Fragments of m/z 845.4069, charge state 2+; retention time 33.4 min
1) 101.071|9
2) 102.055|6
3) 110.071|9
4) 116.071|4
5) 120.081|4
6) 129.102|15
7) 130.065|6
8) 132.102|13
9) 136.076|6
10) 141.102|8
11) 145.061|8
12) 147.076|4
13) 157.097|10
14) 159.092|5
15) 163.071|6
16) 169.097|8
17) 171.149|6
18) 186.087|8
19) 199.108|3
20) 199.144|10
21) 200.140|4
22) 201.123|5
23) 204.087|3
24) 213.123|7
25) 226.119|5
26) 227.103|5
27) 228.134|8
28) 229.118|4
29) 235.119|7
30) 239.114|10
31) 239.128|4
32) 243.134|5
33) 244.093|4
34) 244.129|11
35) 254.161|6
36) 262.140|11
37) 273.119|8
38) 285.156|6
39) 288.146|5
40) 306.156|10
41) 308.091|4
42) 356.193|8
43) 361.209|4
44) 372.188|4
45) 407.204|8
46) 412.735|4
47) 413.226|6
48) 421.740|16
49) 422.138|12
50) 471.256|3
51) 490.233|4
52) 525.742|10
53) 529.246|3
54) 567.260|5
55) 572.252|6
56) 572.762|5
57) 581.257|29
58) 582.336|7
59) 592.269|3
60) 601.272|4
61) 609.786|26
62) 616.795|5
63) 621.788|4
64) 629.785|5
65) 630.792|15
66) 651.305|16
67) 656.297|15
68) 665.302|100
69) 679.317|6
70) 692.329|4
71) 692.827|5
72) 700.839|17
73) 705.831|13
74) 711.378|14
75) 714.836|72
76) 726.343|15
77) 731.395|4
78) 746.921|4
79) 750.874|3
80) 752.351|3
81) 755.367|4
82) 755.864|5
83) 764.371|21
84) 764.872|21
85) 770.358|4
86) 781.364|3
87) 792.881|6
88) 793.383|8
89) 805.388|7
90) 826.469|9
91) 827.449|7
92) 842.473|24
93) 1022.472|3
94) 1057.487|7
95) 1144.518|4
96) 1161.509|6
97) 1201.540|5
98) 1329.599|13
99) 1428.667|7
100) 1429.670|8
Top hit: APHTPHETWSGQVVGS
Certainty: 99%
Runners-up: none
PTMs: none
Chemical formula: C74H108N22O24
Precursor error: +5.1 ppm
Matched intensity: 58%
Cleavages seen: 11 of 15
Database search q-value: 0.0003
Protein: Cold shock domain-containing protein C2 (Csdc2, Q91YQ3)
Residues: 139-154
Protein's organism: Mus musculus
Measured neutral mass: 1688.799 Da
Residues the ladder does not order: A1-P2, P5-E7, T8-W9
Peaks accounted for: 163.07 = y2, 262.14 = y3, 361.21 = y4, 692.83 = y13²⁺, 169.10 = b2, 306.16 = b3, 407.20 = b4, 770.36 = b7, 1057.49 = b9, 529.25 = b9²⁺, 1144.52 = b10, 572.76 = b10²⁺, 1201.54 = b11, 601.27 = b11²⁺, 1329.60 = b12, 665.30 = b12²⁺, 1428.67 = b13, 714.84 = b13²⁺, 764.37 = b14²⁺, 792.88 = b15²⁺, 145.06 = y2-H2O, 244.13 = y3-H2O, 471.26 = y5-H2O, 288.15 = b3-H2O, 752.35 = b7-H2O, 592.27 = b11-H2O²⁺, 656.30 = b12-H2O²⁺, 705.83 = b13-H2O²⁺, 755.37 = b14-H2O²⁺, 755.86 = b14-NH3²⁺, 141.10 = a2, 129.10 = int VG-CO, 157.10 = int VG, 171.15 = int VV-CO, 186.09 = int GQ, 199.11 = int TP, 199.14 = int VV, 200.14 = int QV-CO, 228.13 = int QV, 235.12 = int PH, 239.11 = int HT, 273.12 = int SGQ, 285.16 = int GQV, 372.19 = int SGQV, 101.07 = imm(Q), 102.06 = imm(E), 110.07 = imm(H), 159.09 = imm(W), 764.87 = b14²⁺ 13C, 793.38 = b15²⁺ 13C, 1429.67 = b13 13C

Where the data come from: The biological source of the sample is Mus musculus. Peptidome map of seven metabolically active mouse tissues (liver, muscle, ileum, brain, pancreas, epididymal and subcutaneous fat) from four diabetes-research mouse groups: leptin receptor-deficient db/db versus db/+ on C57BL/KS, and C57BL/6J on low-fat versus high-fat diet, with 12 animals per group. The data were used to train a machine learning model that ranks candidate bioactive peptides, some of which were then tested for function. Recorded for this sample: material: brain; strain: C57BL/KS; genotype: Lepr db/+; health: lean control; time: age 15 weeks. Digestion enzyme: none used. Method used for fragmentation: HCD.